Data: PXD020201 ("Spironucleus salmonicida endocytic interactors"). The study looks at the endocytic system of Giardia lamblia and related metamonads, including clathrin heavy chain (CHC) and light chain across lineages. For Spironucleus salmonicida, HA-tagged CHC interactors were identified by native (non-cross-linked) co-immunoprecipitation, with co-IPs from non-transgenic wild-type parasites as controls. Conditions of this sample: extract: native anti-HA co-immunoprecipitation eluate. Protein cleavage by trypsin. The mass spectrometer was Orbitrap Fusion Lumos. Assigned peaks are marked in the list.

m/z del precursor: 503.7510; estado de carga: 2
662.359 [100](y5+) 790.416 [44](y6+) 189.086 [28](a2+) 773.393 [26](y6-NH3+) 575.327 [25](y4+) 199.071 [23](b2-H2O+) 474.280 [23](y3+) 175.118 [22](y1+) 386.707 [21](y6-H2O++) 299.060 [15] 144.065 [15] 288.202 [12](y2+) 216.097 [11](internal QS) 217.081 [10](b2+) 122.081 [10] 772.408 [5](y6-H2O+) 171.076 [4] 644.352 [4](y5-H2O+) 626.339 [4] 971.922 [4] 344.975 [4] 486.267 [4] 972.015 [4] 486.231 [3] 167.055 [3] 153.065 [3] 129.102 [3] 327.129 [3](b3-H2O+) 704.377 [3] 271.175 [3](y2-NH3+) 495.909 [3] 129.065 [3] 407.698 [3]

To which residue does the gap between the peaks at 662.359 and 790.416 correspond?
Difference 128.057, in line with glutamine (Q) (residue mass 128.059).

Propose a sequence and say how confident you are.
DTQSTWLR
Estimated probability: 99%

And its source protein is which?
Coiled-coil protein (SS50377_13614, V6LRQ0), residues 520 to 527.

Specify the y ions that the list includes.
y1, y2, y3, y4, y5 and y6.